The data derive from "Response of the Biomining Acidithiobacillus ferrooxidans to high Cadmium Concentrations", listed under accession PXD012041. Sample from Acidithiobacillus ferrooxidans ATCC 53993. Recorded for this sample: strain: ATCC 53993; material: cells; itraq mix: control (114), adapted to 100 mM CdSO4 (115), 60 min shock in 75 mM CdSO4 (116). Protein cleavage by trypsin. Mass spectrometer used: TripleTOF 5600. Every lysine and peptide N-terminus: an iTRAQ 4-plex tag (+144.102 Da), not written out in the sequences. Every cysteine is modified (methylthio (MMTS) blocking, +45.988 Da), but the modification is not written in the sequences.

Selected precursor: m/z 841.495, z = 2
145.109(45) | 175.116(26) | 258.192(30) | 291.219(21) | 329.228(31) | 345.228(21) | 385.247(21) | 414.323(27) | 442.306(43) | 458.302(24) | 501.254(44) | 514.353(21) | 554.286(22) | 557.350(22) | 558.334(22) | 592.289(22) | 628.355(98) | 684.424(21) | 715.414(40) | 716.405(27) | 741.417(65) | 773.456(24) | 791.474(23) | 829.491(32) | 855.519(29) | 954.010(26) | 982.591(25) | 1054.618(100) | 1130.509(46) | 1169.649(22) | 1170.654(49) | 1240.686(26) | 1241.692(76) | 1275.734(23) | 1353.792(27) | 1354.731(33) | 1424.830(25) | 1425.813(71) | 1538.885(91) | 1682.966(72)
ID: IALADSLILGPGEIR
Assignment confidence: confident
Next best: n/a
Modifications: only the fixed ones; Chemical formula: C73[13C]3H132N19[15N]O22; Theoretical neutral mass: 1680.9896 Da; Cleavages seen: 8 of 14; From protein: Ribonuclease 3 (rnc, A0A2W1K518); Taxon: Acidithiobacillus ferrooxidans; Precursor neutral mass: 1680.975 Da
Assignments:
whole tag	145.109
y1	175.116
b1	258.192
b2	329.228
a3	414.323
b3	442.306
y5-17	554.286
b6	715.414
y7	741.417
y10	1054.618
y11	1169.649
y12	1240.686
y13	1353.792
y14	1424.830